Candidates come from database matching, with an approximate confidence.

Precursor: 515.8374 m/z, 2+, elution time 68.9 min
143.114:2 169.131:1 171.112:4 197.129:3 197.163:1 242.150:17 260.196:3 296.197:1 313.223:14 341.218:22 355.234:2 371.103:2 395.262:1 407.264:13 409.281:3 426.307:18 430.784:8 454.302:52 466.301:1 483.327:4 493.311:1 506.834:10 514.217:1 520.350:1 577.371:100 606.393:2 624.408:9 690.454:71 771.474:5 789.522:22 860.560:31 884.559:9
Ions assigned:
- y2, 260.20
- y3, 407.26
- y4, 520.35
- y5, 577.37
- y6, 690.45
- y7, 789.52
- y7(2+), 395.26
- y8, 860.56
- y8(2+), 430.78
- b2, 171.11
- b3, 242.15
- b4, 341.22
- b5, 454.30
- b7, 624.41
- b8, 771.47
- b9, 884.56
- b6-H2O, 493.31
- b7-H2O, 606.39
- a4, 313.22
- a5, 426.31
- parent-H2O(2+), 506.83
Peptide call: GLAVLGIFLK
Estimated probability: 0.99
Monoisotopic mass: 1029.6587 Da
Mass error: +1.5 ppm
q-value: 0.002
Observed mass: 1029.660 Da
Order taken from the database: G1-L2

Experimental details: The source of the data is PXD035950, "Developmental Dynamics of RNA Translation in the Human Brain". Organism(s): Homo sapiens. Sample conditions: material: cerebral cortex; time: adult. The proteins had been digested by trypsin. Setup: LTQ Orbitrap Velos, CID.